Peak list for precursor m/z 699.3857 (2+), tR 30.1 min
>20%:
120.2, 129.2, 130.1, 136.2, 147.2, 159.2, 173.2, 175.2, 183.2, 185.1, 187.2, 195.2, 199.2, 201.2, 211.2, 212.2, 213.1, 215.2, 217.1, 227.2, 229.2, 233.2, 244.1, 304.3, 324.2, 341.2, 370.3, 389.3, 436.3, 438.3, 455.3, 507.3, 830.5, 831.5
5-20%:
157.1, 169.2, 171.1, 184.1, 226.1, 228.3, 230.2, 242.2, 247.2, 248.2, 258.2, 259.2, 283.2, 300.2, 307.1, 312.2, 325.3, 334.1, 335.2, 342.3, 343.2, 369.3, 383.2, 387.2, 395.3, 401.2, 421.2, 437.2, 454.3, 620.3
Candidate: NPENLPLLATSTK
Confidence: 99%
Modified residues: none
Chemical formula: C61H104N16O21
Theoretical neutral mass: 1396.7562 Da
Error: +0.5 ppm
Matched intensity: 31%
From protein: Laminin subunit alpha (LOC412663, A0A7M7MR84)
Protein positions: 2663-2675
Residues the ladder does not order: N1-P2, P6-L7
Fragment annotation: 147.2 (y1) | 248.2 (y2) | 335.2 (y3) | 436.3 (y4) | 507.3 (y5) | 620.3 (y6) | 830.5 (y8) | 212.2 (b2) | 341.2 (b3) | 455.3 (b4) | 129.2 (y1-H2O) | 195.2 (b2-NH3) | 324.2 (b3-NH3) | 438.3 (b4-NH3) | 831.5 (y8+i)

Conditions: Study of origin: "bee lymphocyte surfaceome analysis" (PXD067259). Biological source: Apis mellifera. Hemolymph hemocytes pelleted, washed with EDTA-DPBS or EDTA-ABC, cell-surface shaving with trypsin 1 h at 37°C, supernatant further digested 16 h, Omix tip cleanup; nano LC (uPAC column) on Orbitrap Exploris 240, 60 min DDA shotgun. Experimental condition: material: hemocytes; extract: cell-surface tryptic shaving peptides. Cleaved with trypsin. Spectra from Orbitrap Exploris 240, fragmentation method HCD. Fragment m/z values are accurate only to about 0.5.